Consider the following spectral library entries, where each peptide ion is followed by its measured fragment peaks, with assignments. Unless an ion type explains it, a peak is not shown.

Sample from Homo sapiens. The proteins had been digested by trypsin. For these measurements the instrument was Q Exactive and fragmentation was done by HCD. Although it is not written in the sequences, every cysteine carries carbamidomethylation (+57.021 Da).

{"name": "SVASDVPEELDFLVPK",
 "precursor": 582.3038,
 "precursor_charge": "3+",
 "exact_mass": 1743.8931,
 "mz": [120.081,129.103,147.113,159.113,187.108,199.109,226.156,227.103,244.166,256.093,258.146,263.104,274.103,343.236,345.177,356.145,373.174,376.187,442.194,460.204,475.254,541.262,559.272,584.256,584.816,593.821,603.389,718.419,731.328,831.497,960.532,1089.579,1186.645],
 "intensity": [1954,1429,1146,9565,5142,1271,971,2939,10000,2529,1119,1213,3794,1242,1949,2676,805,2417,1936,1377,717,1080,1487,2482,820,1625,1119,1737,1115,1135,676,931,1588],
 "ion": ["F immonium","y1-H2O","y1","a2","b2","internal PE-CO","y2-H2O","internal PE","y2","internal ASD-H2O","b3","internal DF","internal ASD","y3","b4","internal PEE","internal VASD","internal LDF","b5-H2O","b5","internal DFLV","b6-H2O","b6","internal PEELD","y10-H2O^2","y10^2","y5","y6","internal PEELDF","y7","y8","y9","y10"]}
Match confidence: confident, 99%

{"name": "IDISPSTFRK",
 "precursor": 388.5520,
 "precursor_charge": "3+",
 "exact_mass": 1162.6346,
 "mz": [84.081,86.097,120.081,129.103,130.087,147.113,157.097,185.092,201.123,229.119,368.211,411.727,551.329,638.363,735.415,822.445],
 "intensity": [886,10000,1198,681,433,603,566,360,4166,1332,1650,977,418,1016,1459,951],
 "ion": ["K-NH3 immonium","L/I immonium","F immonium","y1-H2O","y1-NH3","y1","internal SP-CO","internal SP","a2","b2","y6^2","y7^2","y4","y5","y6","y7"]}
Match confidence: confident, 99%